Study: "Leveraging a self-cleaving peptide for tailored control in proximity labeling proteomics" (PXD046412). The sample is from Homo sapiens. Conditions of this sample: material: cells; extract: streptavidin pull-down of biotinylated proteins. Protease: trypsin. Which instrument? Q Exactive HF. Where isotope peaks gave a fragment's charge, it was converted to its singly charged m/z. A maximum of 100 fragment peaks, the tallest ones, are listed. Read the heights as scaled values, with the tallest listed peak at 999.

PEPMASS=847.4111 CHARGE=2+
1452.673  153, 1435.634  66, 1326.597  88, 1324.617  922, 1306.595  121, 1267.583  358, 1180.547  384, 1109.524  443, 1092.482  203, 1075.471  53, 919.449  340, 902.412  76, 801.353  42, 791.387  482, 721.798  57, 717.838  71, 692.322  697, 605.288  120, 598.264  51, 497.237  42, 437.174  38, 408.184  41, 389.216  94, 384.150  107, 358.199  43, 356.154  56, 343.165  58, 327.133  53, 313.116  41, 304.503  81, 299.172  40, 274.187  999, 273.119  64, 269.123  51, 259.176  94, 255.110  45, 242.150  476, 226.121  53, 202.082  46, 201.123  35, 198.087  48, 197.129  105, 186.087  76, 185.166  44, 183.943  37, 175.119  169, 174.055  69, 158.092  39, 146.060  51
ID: GALQGSAW[Trp->Kynurenin]QVSSEDVR, probability 90%
PTMs: oxidation to kynurenine on W8 | Mass error: +0.5 ppm | Explained intensity: 79% | Backbone bonds with an ion: 12 of 15 | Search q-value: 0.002 | Species: Homo sapiens | Neutral mass: 1692.808 Da | Stretches of unproven order: G1-L3, S12-E13
Annotated peaks: 175.119 [y1], 274.187 [y2], 389.216 [y3], 605.288 [y5], 692.322 [y6], 791.387 [y7], 919.449 [y8], 1109.524 [y9], 1180.547 [y10], 1267.583 [y11], 1324.617 [y12], 1452.673 [y13], 242.150 [b3], 158.092 [y1-NH3], 902.412 [y8-NH3], 1306.595 [y12-H2O], 1435.634 [y13-NH3], 717.838 [y13-H2O^2+], 497.237 [b6-NH3], 186.087 [internal QG], 255.110 [internal QGS-H2O], 273.119 [internal QGS], 299.172 [internal LQG]